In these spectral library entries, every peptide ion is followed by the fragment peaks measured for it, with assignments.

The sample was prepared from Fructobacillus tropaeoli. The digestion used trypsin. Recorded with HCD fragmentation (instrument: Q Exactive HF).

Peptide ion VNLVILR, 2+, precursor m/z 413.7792
55.055 | 7.5
56.050 | 1.9
69.071 | 1.4
70.061 | 2.0
70.066 | 38.4
72.081 | 100.0 = immonium V
74.061 | 1.6
84.045 | 3.4
84.081 | 4.4
86.097 | 79.5 = immonium L/I
87.056 | 2.4 = immonium N
88.040 | 1.9
102.055 | 2.1
104.053 | 2.0
110.072 | 7.1
112.087 | 1.6 = immonium R-NH3
116.071 | 1.9
120.081 | 12.6
127.087 | 2.2
129.102 | 3.6
130.086 | 1.4
141.102 | 1.3
143.118 | 2.3
147.113 | 2.0
155.118 | 1.7
158.092 | 2.0 = y1-NH3
169.097 | 10.4
171.113 | 4.5
175.119 | 22.7 = y1
181.097 | 1.9
183.113 | 3.2
185.129 | 1.3
185.165 | 5.0 = LV-CO internal
186.124 | 5.2 = a2
191.117 | 3.3
197.092 | 10.4 = b2-NH3
199.108 | 4.0
199.180 | 31.2 = IL-CO internal
200.139 | 8.4 = NL-CO internal
213.160 | 4.7 = LV internal
214.119 | 28.2 = b2
227.175 | 6.0 = IL internal
228.134 | 2.1 = NL internal
271.176 | 7.7 = y2-NH3
275.171 | 1.5
282.181 | 9.6
288.203 | 6.9 = y2
294.183 | 1.5
300.196 | 4.2
303.726 | 6.5
312.193 | 1.5
326.244 | 1.8 = LVI internal
327.201 | 6.1 = b3
381.248 | 9.4
384.261 | 2.8 = y3-NH3
395.167 | 2.0
401.286 | 38.5 = y3
500.356 | 21.3 = y4
502.335 | 12.7
512.317 | 1.6
599.388 | 21.4
613.438 | 23.7 = y5
713.583 | 1.6
727.482 | 7.5 = y6
Match confidence: 99%

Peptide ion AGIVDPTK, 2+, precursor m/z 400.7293
55.055 | 1.2
69.071 | 3.0
70.066 | 4.9 = immonium P
72.081 | 11.9 = immonium V
74.061 | 2.0 = immonium T
84.081 | 2.9 = immonium K-NH3
86.097 | 100.0 = immonium L/I
101.071 | 5.9 = a2
110.072 | 2.2
129.066 | 7.2 = b2
129.102 | 3.8 = y1-H2O
130.086 | 2.3 = y1-NH3
143.118 | 9.6 = GI-CO internal
147.113 | 6.8 = y1
157.133 | 13.7
171.113 | 4.7 = GI internal
175.119 | 1.9
185.129 | 2.3
185.165 | 4.6 = IV-CO internal
197.128 | 1.5
199.107 | 3.6 = PT internal
200.140 | 1.1
213.160 | 1.9 = IV internal
213.523 | 4.2
213.550 | 2.7
214.155 | 1.0 = a3
230.151 | 1.7 = y2-H2O
242.149 | 5.5 = b3
244.165 | 1.1
248.160 | 4.8 = y2
258.145 | 1.4
303.730 | 1.8
314.134 | 1.1 = DPT internal
327.202 | 3.8 = y3-H2O
345.213 | 42.9 = y3
390.209 | 3.1
442.227 | 1.3 = y4-H2O
443.215 | 1.1 = y4-NH3
460.241 | 10.5 = y4
503.296 | 1.6
559.308 | 18.1 = y5
617.337 | 6.9
672.392 | 2.1 = y6
729.417 | 5.1 = y7
Match confidence: 99%

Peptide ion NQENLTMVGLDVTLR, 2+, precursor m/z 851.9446
55.055 | 6.3
70.066 | 28.8
72.081 | 85.7 = immonium V
74.061 | 7.2 = immonium T
84.045 | 12.0 = immonium E-H2O
84.081 | 11.4
86.097 | 93.8 = immonium L/I
87.056 | 33.4 = a1
101.071 | 16.1 = immonium Q
102.056 | 10.2 = immonium E
104.053 | 6.5 = immonium M
110.072 | 10.3
115.050 | 8.8
120.081 | 34.2
129.102 | 14.0
130.086 | 6.2
132.077 | 70.7
136.076 | 17.2
141.102 | 5.6
147.113 | 10.3
169.097 | 9.2
171.149 | 26.8
173.128 | 13.0 = VT-CO internal
175.119 | 27.5 = y1
187.071 | 8.9
197.128 | 5.4 = LT-H2O internal
198.087 | 7.4
199.144 | 11.6
201.123 | 8.8 = VT internal
209.055 | 12.3
215.139 | 12.8 = LT internal
226.082 | 52.4 = b2-NH3
228.135 | 9.8 = NL internal
229.117 | 7.0 = LD internal
243.109 | 100.0 = b2
243.134 | 12.1
244.090 | 9.4 = EN internal
244.165 | 5.5
258.109 | 7.8 = QE internal
287.139 | 5.9
288.203 | 12.0 = y2
290.149 | 8.2
300.156 | 5.3
303.713 | 11.3
303.756 | 10.8
311.172 | 7.2
338.098 | 5.9
355.124 | 18.0 = b3-NH3
357.174 | 8.1 = ENL internal
372.151 | 48.6 = b3
382.138 | 7.5
389.250 | 17.4 = y3
403.234 | 5.4
440.212 | 6.3
452.143 | 11.1
469.166 | 21.0 = b4-NH3
486.193 | 24.2 = b4
487.189 | 6.1
488.319 | 22.8 = y4
582.254 | 6.5 = b5-NH3
599.277 | 16.4 = b5
603.349 | 19.5 = y5
773.450 | 39.7 = y7
872.505 | 6.7
Match confidence: 99%